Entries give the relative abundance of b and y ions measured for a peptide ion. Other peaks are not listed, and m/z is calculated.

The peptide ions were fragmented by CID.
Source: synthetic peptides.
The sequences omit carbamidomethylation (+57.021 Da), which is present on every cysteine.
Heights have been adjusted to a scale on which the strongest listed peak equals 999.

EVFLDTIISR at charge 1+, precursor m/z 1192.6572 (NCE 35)
375.235 : 10 y3
376.187 : 30 b3
488.319 : 30 y4
489.271 : 10 b4
589.367 : 999 y5
604.298 : 10 b5
704.394 : 40 y6
705.345 : 50 b6
817.478 : 20 y7
818.429 : 40 b7
931.513 : 10 b8
964.546 : 50 y8
1063.615 : 230 y9

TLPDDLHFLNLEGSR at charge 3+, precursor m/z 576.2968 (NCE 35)
215.139 : 70 b2
593.322 : 10 y10 2+
756.876 : 999 y13 2+

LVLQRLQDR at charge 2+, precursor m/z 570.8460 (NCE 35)
175.119 : 230 y1
213.160 : 80 b2
290.146 : 30 y2
326.244 : 20 b3
344.198 : 20 y5 2+
408.228 : 30 y6 2+
418.204 : 50 y3
426.277 : 20 b7 2+
454.302 : 20 b4
464.770 : 50 y7 2+
514.304 : 60 y8 2+
531.289 : 150 y4
610.404 : 90 b5
687.390 : 10 y5
723.488 : 50 b6
851.546 : 90 b7
966.573 : 999 b8

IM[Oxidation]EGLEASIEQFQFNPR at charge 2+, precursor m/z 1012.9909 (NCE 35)
386.215 : 151 y3
390.169 : 45 b3
447.191 : 61 b4
533.283 : 484 y4
560.275 : 136 b5
633.317 : 45 y10 2+
661.342 : 681 y5
668.836 : 30 y11 2+
689.317 : 242 b6
733.357 : 91 y12 2+
760.355 : 197 b7
789.899 : 166 y13 2+
808.410 : 484 y6
847.387 : 227 b8
936.469 : 590 y7
956.449 : 257 y16 2+
960.471 : 515 b9
1065.511 : 999 y8
1089.513 : 91 b10
1178.595 : 318 y9
1217.572 : 227 b11
1265.627 : 711 y10
1336.664 : 605 y11
1364.640 : 242 b12
1465.707 : 242 y12
1492.699 : 272 b13
1578.791 : 30 y13
1635.812 : 166 y14
1639.767 : 303 b14
1753.810 : 515 b15
1764.855 : 106 y15
1850.863 : 272 b16

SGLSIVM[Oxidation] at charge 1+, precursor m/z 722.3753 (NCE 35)
258.145 : 40 b3
265.122 : 460 y2
345.177 : 60 b4
378.206 : 110 y3
458.261 : 270 b5
465.238 : 170 y4
557.329 : 999 b6
578.322 : 80 y5
635.343 : 20 y6

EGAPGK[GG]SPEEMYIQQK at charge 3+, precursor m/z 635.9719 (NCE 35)
258.108 : 121 b3
258.661 : 27 y4 2+
275.171 : 40 y2
340.192 : 81 y5 2+
355.161 : 27 b4
403.230 : 175 y3
405.713 : 81 y6 2+
470.234 : 67 y7 2+
484.228 : 202 b9 2+
516.314 : 418 y4
534.755 : 13 y8 2+
548.749 : 40 b10 2+
583.282 : 459 y9 2+
614.269 : 54 b11 2+
626.798 : 729 y10 2+
654.321 : 40 b6
679.377 : 445 y5
695.801 : 54 b12 2+
741.353 : 54 b7
747.867 : 81 y11 2+
752.343 : 81 b13 2+
776.377 : 162 y12 2+
810.418 : 162 y6
816.372 : 94 b14 2+
824.904 : 999 y13 2+
838.405 : 13 b8
860.422 : 67 y14 2+
880.401 : 27 b15 2+
888.933 : 13 y15 2+
939.460 : 81 y7
1068.503 : 13 y8

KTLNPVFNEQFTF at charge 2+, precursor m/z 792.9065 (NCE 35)
267.134 : 130 y2
343.234 : 40 b3
400.737 : 20 b7 2+
414.202 : 80 y3
457.277 : 160 b4
457.758 : 30 b8 2+
542.261 : 70 y4
586.309 : 50 b10 2+
653.398 : 390 b6
659.843 : 310 b11 2+
671.304 : 40 y5
710.367 : 999 b12 2+
785.346 : 100 y6
800.466 : 160 b7
914.509 : 110 b8
932.415 : 220 y7
1031.483 : 10 y8
1043.552 : 130 b9
1128.536 : 500 y9
1171.611 : 320 b10
1242.579 : 90 y10
1318.679 : 420 b11
1355.663 : 10 y11

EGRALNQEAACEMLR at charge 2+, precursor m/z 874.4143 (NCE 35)
288.203 : 12 y2
343.172 : 35 b3
385.201 : 12 b7 2+
414.210 : 23 b4
419.243 : 58 y3
425.699 : 23 y7 2+
485.241 : 12 b9 2+
490.220 : 23 y8 2+
527.294 : 46 b5
554.250 : 12 y9 2+
600.775 : 35 b11 2+
641.337 : 35 b6
665.296 : 23 b12 2+
667.813 : 12 y11 2+
703.332 : 35 y12 2+
708.317 : 70 y5
730.816 : 12 b13 2+
769.395 : 186 b7
779.354 : 58 y6
781.382 : 267 y13 2+
787.359 : 46 b14 2+
809.893 : 999 y14 2+
850.391 : 197 y7
898.438 : 81 b8
969.475 : 46 b9
979.434 : 70 y8
1040.512 : 46 b10
1107.492 : 46 y9
1200.543 : 23 b11
1221.535 : 93 y10
1329.585 : 81 b12
1334.619 : 58 y11
1405.656 : 70 y12
1460.626 : 23 b13
1573.710 : 105 b14